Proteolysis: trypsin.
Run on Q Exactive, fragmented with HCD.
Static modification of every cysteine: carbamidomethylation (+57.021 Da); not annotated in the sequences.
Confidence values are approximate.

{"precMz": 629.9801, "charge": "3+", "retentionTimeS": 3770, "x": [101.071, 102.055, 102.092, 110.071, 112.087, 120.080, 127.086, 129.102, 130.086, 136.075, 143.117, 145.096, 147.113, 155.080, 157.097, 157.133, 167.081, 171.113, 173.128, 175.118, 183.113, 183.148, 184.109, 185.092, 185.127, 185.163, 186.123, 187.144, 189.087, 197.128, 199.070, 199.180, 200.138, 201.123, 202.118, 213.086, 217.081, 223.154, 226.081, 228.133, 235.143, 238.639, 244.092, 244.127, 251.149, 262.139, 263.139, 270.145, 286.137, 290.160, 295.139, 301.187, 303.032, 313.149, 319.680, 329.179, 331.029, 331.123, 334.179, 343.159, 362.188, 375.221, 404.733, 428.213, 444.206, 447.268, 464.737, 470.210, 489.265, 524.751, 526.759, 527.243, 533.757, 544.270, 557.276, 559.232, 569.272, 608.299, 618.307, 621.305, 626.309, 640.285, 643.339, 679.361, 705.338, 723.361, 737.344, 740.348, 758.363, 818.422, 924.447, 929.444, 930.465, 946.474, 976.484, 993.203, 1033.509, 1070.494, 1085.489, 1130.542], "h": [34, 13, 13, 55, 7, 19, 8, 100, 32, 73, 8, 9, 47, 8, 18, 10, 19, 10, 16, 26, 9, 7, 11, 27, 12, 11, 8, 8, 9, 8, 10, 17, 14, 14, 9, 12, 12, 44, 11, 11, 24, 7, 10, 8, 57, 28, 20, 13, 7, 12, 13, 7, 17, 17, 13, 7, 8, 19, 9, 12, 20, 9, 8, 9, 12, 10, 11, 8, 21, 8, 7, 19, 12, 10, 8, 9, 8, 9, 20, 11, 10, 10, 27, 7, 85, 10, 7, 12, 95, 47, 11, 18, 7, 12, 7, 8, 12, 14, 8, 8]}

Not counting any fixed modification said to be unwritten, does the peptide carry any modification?
No reportable modification.

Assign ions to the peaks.
147.113 y1; 262.139 y2; 375.221 y3; 489.265 y4; 618.307 y5; 705.338 y6; 818.422 y7; 946.474 y8; 1033.509 y9; 200.138 b2; 301.187 b3; 544.270 b5; 643.339 b6; 758.363 b7; 428.213 b8^2+; 1070.494 b10; 129.102 y1-18; 130.086 y1-17; 244.127 y2-18; 929.444 y8-17; 464.737 y8-18^2+; 557.276 y10-17^2+; 183.113 b2-17; 527.243 b5-17; 626.309 b6-17; 740.348 b7-18; 924.447 b9-18; 295.139 int(PSQ-18); 313.149 int(PSQ); 329.179 int(SQL); 331.123 int(SEN); 343.159 int(ENV); 444.206 int(TENV); 101.071 immonium Q; 102.055 immonium E

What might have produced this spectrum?
KATENVDPSQLSENLDK
Est. probability: 99%
Close rivals: -